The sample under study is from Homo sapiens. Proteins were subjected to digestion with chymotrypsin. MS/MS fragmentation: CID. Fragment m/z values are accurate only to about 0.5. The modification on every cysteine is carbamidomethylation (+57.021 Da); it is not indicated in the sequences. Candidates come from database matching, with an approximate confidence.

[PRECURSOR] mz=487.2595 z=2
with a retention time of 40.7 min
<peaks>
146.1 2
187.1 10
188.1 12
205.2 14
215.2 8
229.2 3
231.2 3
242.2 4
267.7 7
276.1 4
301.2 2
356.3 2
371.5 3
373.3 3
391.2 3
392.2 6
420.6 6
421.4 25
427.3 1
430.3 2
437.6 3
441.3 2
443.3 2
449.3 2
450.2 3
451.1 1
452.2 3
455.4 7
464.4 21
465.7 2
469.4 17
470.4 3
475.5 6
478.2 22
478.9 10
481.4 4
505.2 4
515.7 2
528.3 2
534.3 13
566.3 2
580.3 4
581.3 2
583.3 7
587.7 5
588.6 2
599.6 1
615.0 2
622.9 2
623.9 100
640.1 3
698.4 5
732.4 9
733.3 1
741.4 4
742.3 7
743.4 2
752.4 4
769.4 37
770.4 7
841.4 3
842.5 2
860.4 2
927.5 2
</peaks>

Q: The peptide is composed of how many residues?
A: The peptide is 8 residues long.

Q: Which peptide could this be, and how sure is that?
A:
* LKNINDAW, high

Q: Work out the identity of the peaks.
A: {"y1": 205.2, "y2": 276.1, "y3": 391.2, "y4": 505.2, "y6": 732.4, "b2": 242.2, "b4": 469.4, "b5": 583.3, "b6": 698.4, "b7": 769.4, "y1-H2O": 187.1, "y1-NH3": 188.1, "b5-NH3": 566.3, "b7-NH3": 752.4, "prec-H2O^2+": 478.2, "b4 M+1": 470.4, "y6 M+1": 733.3, "b7 M+1": 770.4}